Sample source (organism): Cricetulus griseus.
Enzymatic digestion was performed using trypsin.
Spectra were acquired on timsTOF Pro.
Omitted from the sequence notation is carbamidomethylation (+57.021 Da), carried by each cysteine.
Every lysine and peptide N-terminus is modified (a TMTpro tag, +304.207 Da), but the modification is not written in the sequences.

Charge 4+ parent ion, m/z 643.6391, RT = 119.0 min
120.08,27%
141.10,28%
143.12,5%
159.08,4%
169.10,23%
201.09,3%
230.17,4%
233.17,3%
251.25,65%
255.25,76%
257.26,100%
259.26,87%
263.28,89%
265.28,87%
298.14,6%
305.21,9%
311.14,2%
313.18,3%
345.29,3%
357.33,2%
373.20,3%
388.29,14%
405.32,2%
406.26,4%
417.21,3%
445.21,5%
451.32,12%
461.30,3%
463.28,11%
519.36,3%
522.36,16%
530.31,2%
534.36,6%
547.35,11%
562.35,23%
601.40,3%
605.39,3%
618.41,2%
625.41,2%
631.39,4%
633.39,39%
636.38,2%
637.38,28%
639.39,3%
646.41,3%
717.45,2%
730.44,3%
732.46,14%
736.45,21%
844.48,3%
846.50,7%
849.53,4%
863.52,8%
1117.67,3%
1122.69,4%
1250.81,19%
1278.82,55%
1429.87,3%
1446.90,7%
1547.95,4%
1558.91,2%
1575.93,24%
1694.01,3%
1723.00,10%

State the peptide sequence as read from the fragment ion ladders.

The uncharged mass of the precursor at m/z 643.6391 (4+) is 2570.527 Da.

The y ions, taken from the C-terminus, build up from water plus a proton (19.018):
y1 451.32: +432.30 = K(+304.21)
y2 522.36: +71.04 = A
y3 637.38: +115.02 = D
y4 736.45: +99.07 = V
y5 849.53: +113.08 = L/I
Intact peptide (MH+) less the final y ion: 1722.00 = a gap, not read here

b series, reading in from the N-terminus, initial value a proton (1.007):
b1 406.26: +405.25 = T with the terminal +304.21
b2 463.28: +57.02 = G
b3 562.35: +99.07 = V
b4 633.39: +71.04 = A
b5 732.46: +99.07 = V
b6 846.50: +114.04 = N
b 1446.90: +600.40 = a gap, not read here
b 1575.93: +129.03 = E
b 1723.00: +147.07 = F

Putting the steps together: TGVAVN{600.40}EFLVDAK. This is not a full sequence. L = Leu or Ile.

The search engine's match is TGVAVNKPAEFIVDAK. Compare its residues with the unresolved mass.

K(tmtpro)PA weighs 600.392, for the gap of 600.40.
The peptide's calculated mass is 2570.525 Da.

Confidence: near certain
Fragment assignments: [(120.08, "F immonium"), (298.14, "internal PAE"), (305.21, "intact tag"), (406.26, "b1"), (445.21, "internal PAEF"), (451.32, "y1"), (463.28, "b2"), (522.36, "y2"), (534.36, "a3"), (562.35, "b3"), (601.40, "internal KPA"), (605.39, "a4"), (631.39, "b7-NH3^2"), (633.39, "b4"), (637.38, "y3"), (717.45, "internal AVNK"), (730.44, "internal KPAE"), (732.46, "b5"), (736.45, "y4"), (846.50, "b6"), (849.53, "y5"), (863.52, "y10^2"), (1429.87, "b9-NH3"), (1446.90, "b9"), (1547.95, "a10"), (1558.91, "b10-NH3"), (1575.93, "b10"), (1723.00, "b11")]